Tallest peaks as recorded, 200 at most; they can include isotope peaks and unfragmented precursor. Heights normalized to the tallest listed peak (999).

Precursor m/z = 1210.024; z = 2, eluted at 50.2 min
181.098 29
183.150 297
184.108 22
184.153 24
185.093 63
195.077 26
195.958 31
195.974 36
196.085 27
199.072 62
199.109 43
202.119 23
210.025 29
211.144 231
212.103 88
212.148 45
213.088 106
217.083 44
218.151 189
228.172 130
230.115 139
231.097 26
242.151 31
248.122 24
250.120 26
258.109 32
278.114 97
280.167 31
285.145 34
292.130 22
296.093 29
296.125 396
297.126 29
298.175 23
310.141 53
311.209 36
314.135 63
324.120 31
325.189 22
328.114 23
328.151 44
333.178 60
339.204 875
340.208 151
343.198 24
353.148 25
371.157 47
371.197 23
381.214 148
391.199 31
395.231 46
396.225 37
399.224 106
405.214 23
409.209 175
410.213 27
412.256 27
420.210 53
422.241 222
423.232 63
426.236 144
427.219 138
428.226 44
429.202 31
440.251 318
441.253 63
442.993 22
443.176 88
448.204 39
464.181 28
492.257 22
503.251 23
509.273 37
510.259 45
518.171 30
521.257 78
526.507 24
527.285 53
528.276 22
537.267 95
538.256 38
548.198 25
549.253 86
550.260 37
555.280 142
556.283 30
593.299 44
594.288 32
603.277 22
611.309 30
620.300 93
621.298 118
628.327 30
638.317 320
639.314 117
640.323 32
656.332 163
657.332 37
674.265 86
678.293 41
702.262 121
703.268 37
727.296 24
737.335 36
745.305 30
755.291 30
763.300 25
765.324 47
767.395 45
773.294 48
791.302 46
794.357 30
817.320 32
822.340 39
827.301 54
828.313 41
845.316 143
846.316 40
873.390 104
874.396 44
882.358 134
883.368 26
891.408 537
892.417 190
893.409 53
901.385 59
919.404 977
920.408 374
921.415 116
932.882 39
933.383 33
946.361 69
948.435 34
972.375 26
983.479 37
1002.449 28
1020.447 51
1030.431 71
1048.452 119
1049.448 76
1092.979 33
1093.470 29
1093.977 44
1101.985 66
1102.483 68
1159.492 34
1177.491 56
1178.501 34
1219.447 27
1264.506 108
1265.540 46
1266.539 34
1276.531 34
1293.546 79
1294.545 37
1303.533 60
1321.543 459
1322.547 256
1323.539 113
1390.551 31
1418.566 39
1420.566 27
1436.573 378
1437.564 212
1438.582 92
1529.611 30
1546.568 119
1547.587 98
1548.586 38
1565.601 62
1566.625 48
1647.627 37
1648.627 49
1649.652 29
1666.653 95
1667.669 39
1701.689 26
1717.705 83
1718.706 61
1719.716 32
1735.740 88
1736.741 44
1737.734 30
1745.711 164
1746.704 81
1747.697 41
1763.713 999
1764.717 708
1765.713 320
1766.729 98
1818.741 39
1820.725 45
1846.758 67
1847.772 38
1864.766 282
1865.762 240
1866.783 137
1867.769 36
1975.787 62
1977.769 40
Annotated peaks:
1763.713: y17
919.404: y9
339.204: int PLQ
1764.717: y17 isotope
1321.543: y13
296.125: b3-H2O
1436.573: y14
920.408: y9 isotope
638.317: b6-H2O
1765.713: y17 2nd isotope
440.251: int PLQT
183.150: int PL-CO
1864.766: y18
1322.547: y13 isotope
1865.762: y18 isotope
211.144: int PL
1437.564: y14 isotope
218.151: y2
409.209: b4-H2O
1745.711: y17-H2O
656.332: b6
340.208: int PLQ isotope
426.236: int SPLQ
555.280: b5
230.115: int QT
427.219: b4
882.358: y17++
1048.452: y10
921.415: y9 2nd isotope
1323.539: y13 2nd isotope
1264.506: y12
399.224: a4
213.088: int TE-H2O
1766.729: y17 3rd isotope
537.267: b5-H2O
1666.653: y16
443.176: int PTED
212.103: int QT-H2O
549.253: y5
1746.704: y17-H2O isotope
1049.448: y10 isotope
1030.431: y10-H2O
1102.483: y21++ isotope
1846.758: y18-H2O
1101.985: y21++
314.135: b3
441.253: int PLQT isotope
185.093: int SP
199.072: b2-H2O
1565.601: y15
1975.787: y19-NH3
333.178: y3
1303.533: y13-H2O
901.385: y9-H2O
1177.491: y11
420.210: y4
310.141: int PTE-H2O
527.285: a5
371.157: int EPGS
765.324: y7
212.148: int PL isotope
217.083: b2
428.226: b4 isotope
328.151: int PTE
199.109: int TP
678.293: y6
1747.697: y17-H2O 2nd isotope
932.882: y18++
1667.669: y16 isotope
822.340: y8
1418.566: y14-H2O
1847.772: y18-H2O isotope
538.256: b5-NH3
657.332: b6 isotope
550.260: y5 isotope
983.479: b9
1159.492: y11-H2O
1178.501: y11 isotope
933.383: y18++ isotope
1092.979: y21-H2O++
280.167: int SPL-H2O
242.151: int LQ
429.202: int TPTE
556.283: b5 isotope
628.327: a6
1649.652: y16-NH3
181.098: int TP-H2O
297.126: b3-H2O isotope
410.213: b4-H2O isotope
231.097: int TE
343.198: int LQT
184.153: int PL-CO isotope
298.175: int SPL
202.119: int QT-CO
325.189: int LQT-H2O
Match: ESPLQTPTEDGSEEPGSET(+27.99)SDAK
Confidence in the match: moderate
Close rivals: ESPLQTPTEDGSEEPGSETS(+27.99)DAK (very low)
The doubt is over which residue is modified.
Protein's organism: Homo sapiens

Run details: Source species: Homo sapiens. Conditions of this sample: material: postmortem brain; clinical group: dementia with Lewy bodies; treatment: pull-down with T18 anti-misfolded tau antibody. The proteins were cleaved with trypsin. The spectra come from Q Exactive, and fragmentation was by HCD.